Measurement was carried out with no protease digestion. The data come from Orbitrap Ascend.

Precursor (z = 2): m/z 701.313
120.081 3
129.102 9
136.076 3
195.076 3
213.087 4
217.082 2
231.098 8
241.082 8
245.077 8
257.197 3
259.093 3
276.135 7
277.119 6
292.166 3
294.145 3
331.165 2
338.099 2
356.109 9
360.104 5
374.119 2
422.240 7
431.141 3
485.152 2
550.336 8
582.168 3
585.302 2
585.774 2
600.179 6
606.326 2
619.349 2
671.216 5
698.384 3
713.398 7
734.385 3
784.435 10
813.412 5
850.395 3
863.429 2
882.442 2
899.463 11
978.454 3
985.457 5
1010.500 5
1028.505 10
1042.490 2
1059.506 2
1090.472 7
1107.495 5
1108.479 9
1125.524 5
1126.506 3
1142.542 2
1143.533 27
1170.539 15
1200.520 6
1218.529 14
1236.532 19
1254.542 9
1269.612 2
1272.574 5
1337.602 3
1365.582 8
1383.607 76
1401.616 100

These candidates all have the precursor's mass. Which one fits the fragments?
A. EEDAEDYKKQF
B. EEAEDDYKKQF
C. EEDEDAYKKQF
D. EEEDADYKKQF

C, that is, EEDEDAYKKQF. b and y ion matches: 11 for A, 9 for B, 13 for C and 10 for D.

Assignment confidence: 0.99
Identified fragments: [(1401.616, "p"), (1143.533, "y9"), (1236.532, "b10"), (1218.529, "b10-H2O"), (899.463, "y7"), (1028.505, "y8"), (784.435, "y6"), (356.109, "b3-H2O"), (1108.479, "b9"), (241.082, "b2-H2O"), (550.336, "y4"), (245.077, "int(ED)"), (231.098, "a2"), (276.135, "y2-H2O"), (713.398, "y5"), (422.240, "y3"), (1090.472, "b9-H2O"), (277.119, "y2-NH3"), (600.179, "b5-H2O"), (1272.574, "y10"), (1125.524, "y9-H2O"), (1010.500, "y8-H2O"), (671.216, "b6-H2O"), (360.104, "int(DED)"), (292.166, "int(YK)"), (294.145, "y2"), (259.093, "b2"), (257.197, "int(KK)"), (136.076, "Y immonium"), (120.081, "F immonium"), (1126.506, "y9-NH3"), (431.141, "int(DEDA)"), (882.442, "y7-NH3"), (217.082, "int(ED-CO)"), (374.119, "b3"), (485.152, "b4-H2O")]